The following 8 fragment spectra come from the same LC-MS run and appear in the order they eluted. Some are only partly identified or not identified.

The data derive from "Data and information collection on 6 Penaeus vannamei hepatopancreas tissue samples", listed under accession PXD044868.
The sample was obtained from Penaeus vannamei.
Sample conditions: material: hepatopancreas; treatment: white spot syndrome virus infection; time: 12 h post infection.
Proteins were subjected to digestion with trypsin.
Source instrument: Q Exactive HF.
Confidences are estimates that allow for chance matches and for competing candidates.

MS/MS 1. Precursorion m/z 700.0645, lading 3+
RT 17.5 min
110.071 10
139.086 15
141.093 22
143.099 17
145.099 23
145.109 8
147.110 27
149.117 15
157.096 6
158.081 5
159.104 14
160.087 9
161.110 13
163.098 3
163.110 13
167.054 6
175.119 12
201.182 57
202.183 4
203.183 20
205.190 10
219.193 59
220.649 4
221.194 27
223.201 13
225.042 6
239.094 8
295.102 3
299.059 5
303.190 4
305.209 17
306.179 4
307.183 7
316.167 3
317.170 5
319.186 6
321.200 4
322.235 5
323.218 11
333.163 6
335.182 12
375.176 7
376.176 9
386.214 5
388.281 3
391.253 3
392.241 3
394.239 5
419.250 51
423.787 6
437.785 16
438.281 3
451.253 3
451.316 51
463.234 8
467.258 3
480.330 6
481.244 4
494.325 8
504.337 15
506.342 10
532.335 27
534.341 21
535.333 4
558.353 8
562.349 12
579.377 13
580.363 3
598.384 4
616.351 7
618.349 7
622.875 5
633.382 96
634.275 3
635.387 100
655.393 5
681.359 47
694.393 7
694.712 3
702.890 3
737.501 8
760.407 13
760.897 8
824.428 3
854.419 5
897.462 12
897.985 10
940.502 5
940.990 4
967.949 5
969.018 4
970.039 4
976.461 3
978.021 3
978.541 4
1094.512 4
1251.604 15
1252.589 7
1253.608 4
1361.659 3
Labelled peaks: 110.071 = imm(H), 305.209 = intact tag, 437.785 = b2^2+, 451.316 = y1, 494.325 = b3^2+, 558.353 = b4^2+, 562.349 = y2-17, 579.377 = y2, 622.875 = b5^2+, 694.393 = y3, 702.890 = b6^2+, 737.501 = b1, 760.407 = b7^2+, 824.428 = b8^2+, 854.419 = y4, 1094.512 = y6-17, 1361.659 = y8
Leading candidate: [iTRAQ8plex]-K[iTRAQ8plex]HLQEC[Carbamidomethyl]N[Deamidated]QK[iTRAQ8plex]
Assignment confidence: probable, 90%
Backbone bonds with an ion: 8 of 8
Observed mass: 2097.172 Da

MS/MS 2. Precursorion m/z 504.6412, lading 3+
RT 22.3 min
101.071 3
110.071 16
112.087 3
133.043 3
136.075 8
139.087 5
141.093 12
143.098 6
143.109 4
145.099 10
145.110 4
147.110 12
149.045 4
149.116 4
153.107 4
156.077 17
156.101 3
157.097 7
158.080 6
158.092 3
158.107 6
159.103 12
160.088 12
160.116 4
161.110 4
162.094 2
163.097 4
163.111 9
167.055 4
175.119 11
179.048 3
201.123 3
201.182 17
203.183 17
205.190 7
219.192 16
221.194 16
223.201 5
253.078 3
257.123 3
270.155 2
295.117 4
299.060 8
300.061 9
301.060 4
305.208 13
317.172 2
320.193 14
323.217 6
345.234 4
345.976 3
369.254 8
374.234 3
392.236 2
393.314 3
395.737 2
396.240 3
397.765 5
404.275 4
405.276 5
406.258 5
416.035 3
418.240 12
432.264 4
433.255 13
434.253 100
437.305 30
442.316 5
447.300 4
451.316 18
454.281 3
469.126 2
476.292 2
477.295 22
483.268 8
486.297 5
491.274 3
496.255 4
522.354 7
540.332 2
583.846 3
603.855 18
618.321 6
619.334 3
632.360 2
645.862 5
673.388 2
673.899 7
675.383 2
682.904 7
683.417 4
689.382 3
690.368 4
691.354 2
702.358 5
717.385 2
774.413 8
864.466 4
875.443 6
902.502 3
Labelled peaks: 112.087 = imm(R-17), 158.092 = y1-17, 175.119 = y1, 369.254 = b1^2+, 397.765 = b2^2+, 432.264 = y4, 447.300 = b3^2+, 540.332 = b5^2+, 603.855 = b7-17^2+, 618.321 = y6, 717.385 = y7, 774.413 = y8
Leading candidate: [iTRAQ8plex]-K[iTRAQ8plex]GVADGSLR isolated at M+1
Assignment confidence: outside chance, 30%
Runners-up: none of these, favoured, 70%
Observed mass: 1510.902 Da (M+1 peak)

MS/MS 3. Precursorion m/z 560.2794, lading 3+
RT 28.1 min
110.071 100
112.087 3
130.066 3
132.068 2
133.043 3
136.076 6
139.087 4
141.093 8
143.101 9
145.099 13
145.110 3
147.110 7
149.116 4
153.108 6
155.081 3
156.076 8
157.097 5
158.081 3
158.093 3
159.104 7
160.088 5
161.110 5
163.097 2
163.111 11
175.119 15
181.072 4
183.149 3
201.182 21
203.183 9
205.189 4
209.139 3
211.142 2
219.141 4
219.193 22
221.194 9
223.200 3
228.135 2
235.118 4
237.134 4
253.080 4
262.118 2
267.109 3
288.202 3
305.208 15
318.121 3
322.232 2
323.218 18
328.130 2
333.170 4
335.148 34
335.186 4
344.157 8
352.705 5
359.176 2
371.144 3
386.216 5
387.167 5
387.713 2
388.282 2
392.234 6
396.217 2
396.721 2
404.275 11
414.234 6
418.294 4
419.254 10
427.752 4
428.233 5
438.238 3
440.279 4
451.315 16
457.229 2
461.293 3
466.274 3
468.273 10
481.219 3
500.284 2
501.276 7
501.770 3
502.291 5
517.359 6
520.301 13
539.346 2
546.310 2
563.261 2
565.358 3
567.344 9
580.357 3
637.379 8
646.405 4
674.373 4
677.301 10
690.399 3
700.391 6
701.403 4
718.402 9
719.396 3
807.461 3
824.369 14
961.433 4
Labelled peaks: 110.071 = imm(H), 112.087 = imm(R-17), 133.043 = imm(C(cam)), 158.093 = y1-17, 175.119 = y1, 318.121 = y2-17, 335.148 = y2, 419.254 = b1, 428.233 = b5^2+, 481.219 = y7^2+, 501.770 = b6^2+, 502.291 = b2-18, 520.301 = b2, 563.261 = y4, 677.301 = y5, 700.391 = b4-18, 718.402 = b4, 824.369 = y6, 961.433 = y7
Leading candidate: [iTRAQ8plex]-NTPTHFNIDC[Carbamidomethyl]R
Assignment confidence: secure, 99%
Backbone bonds with an ion: 8 of 10
Observed mass: 1677.816 Da

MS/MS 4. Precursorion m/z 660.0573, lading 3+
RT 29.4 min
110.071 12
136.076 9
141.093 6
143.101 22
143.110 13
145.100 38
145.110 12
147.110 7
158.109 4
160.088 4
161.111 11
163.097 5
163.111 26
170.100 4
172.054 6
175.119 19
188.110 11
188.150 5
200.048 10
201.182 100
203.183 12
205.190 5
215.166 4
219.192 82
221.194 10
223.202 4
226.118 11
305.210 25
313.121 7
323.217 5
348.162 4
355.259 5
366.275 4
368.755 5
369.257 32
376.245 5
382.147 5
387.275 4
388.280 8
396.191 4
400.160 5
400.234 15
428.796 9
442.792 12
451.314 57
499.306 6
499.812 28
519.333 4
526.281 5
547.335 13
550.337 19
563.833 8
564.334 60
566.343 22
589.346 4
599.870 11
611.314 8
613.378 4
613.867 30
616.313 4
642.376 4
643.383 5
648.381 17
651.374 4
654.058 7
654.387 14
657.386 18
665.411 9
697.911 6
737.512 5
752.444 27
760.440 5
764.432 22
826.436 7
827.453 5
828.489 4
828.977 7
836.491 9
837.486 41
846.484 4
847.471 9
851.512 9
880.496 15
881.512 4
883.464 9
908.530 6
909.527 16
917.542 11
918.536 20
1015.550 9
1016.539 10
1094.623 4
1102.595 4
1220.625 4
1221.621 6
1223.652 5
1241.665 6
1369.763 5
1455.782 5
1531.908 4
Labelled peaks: 305.210 = intact tag, 369.257 = b1^2+, 442.792 = b2^2+, 451.314 = y1, 499.812 = b3^2+, 564.334 = b4^2+, 566.343 = y2, 613.867 = b5^2+, 648.381 = y3-17, 654.058 = p-18^3+, 654.387 = p-17^3+, 657.386 = b6^2+, 665.411 = y3, 697.911 = b7-18^2+, 737.512 = b1, 752.444 = y4, 764.432 = b8^2+, 851.512 = y5, 1223.652 = y8-18, 1241.665 = y8
Leading candidate: [iTRAQ8plex]-K[iTRAQ8plex]FNEVSVDK[iTRAQ8plex]
Assignment confidence: secure, 99%
Backbone bonds with an ion: 8 of 8
Observed mass: 1977.150 Da

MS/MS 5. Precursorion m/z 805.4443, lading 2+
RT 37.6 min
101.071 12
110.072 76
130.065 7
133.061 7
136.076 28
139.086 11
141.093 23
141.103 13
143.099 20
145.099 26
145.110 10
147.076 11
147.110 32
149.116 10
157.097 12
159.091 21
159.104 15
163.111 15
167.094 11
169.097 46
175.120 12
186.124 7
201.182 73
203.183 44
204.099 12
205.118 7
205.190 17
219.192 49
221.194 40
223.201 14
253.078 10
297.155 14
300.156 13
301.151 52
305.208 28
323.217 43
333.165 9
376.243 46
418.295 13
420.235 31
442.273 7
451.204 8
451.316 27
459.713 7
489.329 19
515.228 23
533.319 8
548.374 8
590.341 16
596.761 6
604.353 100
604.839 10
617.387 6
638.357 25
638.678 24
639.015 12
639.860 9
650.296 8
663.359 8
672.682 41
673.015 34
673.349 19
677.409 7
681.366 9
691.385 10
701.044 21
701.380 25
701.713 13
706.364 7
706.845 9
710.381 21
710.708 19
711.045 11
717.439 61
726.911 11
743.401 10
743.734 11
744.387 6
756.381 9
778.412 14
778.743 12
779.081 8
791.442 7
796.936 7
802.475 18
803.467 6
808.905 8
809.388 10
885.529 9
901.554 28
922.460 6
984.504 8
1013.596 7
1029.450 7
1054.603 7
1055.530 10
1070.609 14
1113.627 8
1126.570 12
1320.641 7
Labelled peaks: 101.071 = imm(Q), 133.061 = y1, 204.099 = y2, 301.151 = y3, 418.295 = b1, 489.329 = b2, 617.387 = b3, 796.936 = p-17^2+, 802.475 = b5, 901.554 = b6, 1113.627 = b8
Leading candidate: [iTRAQ8plex]-IAQGQVPDPVPAN
Assignment confidence: favoured, 65%
Runners-up: none of these, outside chance, 35%
Observed mass: 1608.874 Da

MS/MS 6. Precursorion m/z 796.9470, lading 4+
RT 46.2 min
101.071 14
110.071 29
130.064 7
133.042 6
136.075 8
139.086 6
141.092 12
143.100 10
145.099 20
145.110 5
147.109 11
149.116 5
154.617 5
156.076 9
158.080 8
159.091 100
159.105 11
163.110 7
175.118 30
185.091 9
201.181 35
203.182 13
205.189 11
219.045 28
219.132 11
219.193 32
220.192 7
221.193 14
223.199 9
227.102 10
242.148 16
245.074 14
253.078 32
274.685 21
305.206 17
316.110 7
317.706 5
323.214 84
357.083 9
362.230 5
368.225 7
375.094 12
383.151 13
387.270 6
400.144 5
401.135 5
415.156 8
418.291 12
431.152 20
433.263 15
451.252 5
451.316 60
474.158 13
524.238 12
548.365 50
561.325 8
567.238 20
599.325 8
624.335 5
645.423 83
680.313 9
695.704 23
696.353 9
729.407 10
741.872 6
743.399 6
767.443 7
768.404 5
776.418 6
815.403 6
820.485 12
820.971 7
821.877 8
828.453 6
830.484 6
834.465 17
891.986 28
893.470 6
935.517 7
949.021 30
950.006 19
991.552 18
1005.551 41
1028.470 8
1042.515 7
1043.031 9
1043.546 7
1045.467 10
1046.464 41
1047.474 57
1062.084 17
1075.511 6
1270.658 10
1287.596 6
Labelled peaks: 101.071 = imm(Q), 159.091 = imm(W), 274.685 = y2^2+, 323.214 = y3^2+, 433.263 = b1, 451.316 = y1, 548.365 = y2, 561.325 = b2, 645.423 = y3, 729.407 = b10^2+, 830.484 = b5, 834.465 = b12^2+, 891.986 = b13^2+, 949.021 = b15^2+, 1005.551 = b16^2+, 1062.084 = b17^2+, 1270.658 = b21^2+
Leading candidate: [iTRAQ8plex]-QQVGLSTRPWPIN[Deamidated]GGILQSSDPPK[iTRAQ8plex]
Assignment confidence: probable, 90%
Backbone bonds with an ion: 12 of 23
Observed mass: 3183.759 Da

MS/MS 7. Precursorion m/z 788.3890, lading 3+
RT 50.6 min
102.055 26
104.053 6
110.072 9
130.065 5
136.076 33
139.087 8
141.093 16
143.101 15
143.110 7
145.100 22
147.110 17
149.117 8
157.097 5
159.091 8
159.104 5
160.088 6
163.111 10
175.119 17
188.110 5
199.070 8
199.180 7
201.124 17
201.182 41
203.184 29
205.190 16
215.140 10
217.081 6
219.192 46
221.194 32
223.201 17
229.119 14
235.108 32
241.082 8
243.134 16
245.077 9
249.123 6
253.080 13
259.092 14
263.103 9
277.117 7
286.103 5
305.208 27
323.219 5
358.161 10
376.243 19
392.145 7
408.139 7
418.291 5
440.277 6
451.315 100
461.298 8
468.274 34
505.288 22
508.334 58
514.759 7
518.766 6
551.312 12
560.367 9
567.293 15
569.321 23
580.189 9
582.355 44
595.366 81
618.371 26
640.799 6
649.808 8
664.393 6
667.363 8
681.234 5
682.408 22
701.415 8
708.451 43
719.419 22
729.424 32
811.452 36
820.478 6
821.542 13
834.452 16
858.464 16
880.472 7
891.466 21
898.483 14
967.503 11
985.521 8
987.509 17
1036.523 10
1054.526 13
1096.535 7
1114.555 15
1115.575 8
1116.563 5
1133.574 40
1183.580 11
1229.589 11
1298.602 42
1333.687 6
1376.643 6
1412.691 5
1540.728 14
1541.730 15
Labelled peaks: 102.055 = imm(E), 104.053 = imm(M), 136.076 = imm(Y), 392.145 = int EN[Deamidated]F, 440.277 = a1, 451.315 = y1, 468.274 = b1, 551.312 = b2-18, 569.321 = b2, 582.355 = y2, 664.393 = b3-18, 682.408 = b3, 729.424 = y3, 811.452 = b4, 858.464 = y4, 880.472 = b5-18, 898.483 = b5, 967.503 = b6-18, 985.521 = b6, 987.509 = y5, 1096.535 = b7-18, 1114.555 = b7, 1116.563 = y6-18, 1229.589 = b8, 1376.643 = b9
Leading candidate: [iTRAQ8plex]-YTLESSEN[Deamidated]FEEFMK[iTRAQ8plex]
Assignment confidence: probable, 95%
Backbone bonds with an ion: 13 of 13
Observed mass: 2362.145 Da

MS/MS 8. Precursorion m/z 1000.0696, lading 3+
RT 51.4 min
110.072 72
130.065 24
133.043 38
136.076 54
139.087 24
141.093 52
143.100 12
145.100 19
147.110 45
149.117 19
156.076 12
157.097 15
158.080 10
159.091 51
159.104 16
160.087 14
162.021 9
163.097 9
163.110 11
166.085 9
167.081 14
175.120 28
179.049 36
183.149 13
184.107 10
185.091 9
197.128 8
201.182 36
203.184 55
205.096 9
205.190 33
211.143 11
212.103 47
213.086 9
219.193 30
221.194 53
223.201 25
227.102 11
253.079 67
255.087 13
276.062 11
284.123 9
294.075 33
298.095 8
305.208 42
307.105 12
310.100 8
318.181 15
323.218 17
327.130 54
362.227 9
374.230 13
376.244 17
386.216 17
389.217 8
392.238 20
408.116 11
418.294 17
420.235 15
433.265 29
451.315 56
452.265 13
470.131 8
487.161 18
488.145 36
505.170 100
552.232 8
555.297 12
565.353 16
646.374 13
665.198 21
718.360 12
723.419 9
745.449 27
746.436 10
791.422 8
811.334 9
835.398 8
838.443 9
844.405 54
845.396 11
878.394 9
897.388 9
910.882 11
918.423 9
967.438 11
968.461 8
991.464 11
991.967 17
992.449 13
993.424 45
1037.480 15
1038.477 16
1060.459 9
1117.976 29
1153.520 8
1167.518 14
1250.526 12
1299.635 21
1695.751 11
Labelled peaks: 110.072 = imm(H), 133.043 = imm(C(cam)), 136.076 = imm(Y), 159.091 = imm(W), 179.049 = y1, 276.062 = y2-18, 294.075 = y2, 327.130 = int PND, 392.238 = b1, 408.116 = y3, 487.161 = y4-18, 488.145 = y4-17, 505.170 = y4, 555.297 = b2, 665.198 = y5, 718.360 = b3, 878.394 = b4, 910.882 = b12^2+, 967.438 = b13^2+, 993.424 = b5, 1060.459 = b15^2+, 1117.976 = b16^2+, 1167.518 = b17^2+, 1250.526 = b7
Leading candidate: [iTRAQ8plex]-SYYC[Carbamidomethyl]DWASSVC[Carbamidomethyl]HLGEDVC[Carbamidomethyl]PNDC[Carbamidomethyl]
Assignment confidence: secure, 99%
Backbone bonds with an ion: 15 of 21
Observed mass: 2997.187 Da